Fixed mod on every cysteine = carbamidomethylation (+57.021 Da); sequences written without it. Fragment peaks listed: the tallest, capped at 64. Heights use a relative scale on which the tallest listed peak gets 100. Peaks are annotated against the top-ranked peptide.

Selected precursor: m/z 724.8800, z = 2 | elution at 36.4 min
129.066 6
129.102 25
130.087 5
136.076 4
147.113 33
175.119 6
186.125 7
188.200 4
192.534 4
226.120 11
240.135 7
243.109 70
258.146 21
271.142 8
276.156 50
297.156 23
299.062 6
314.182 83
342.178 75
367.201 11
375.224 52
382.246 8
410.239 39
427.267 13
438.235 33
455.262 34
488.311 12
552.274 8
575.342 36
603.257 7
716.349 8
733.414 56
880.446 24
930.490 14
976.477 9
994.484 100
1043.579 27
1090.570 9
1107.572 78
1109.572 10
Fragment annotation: 147.11 (y1), 276.16 (y2), 375.22 (y3), 488.31 (y4), 575.34 (y5), 733.41 (y7), 880.45 (y8), 994.48 (y9), 1107.57 (y10), 129.07 (b2), 243.11 (b3), 342.18 (b4), 455.26 (b5), 129.10 (y1-H2O), 130.09 (y1-NH3), 258.15 (y2-H2O), 930.49 (y9-CH4SO), 976.48 (y9-H2O), 1043.58 (y10-CH4SO), 438.24 (b5-NH3), 552.27 (b6-NH3), 314.18 (a4), 427.27 (a5), 271.14 (int GNV)
Proposed peptides:
#1 AGNVLNM(+15.99)GTSIVEK - 90%
Molecular formula: C60H105N17O22S
Calculated monoisotopic mass: 1447.7341 Da
Mass error: +7.8 ppm
Explained intensity: 84%
Organism: Homo sapiens
Measured neutral mass: 1447.745 Da
Order taken from the database: A1-G2, G8-T9

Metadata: The sample was obtained from Homo sapiens. Fragmentation method: HCD.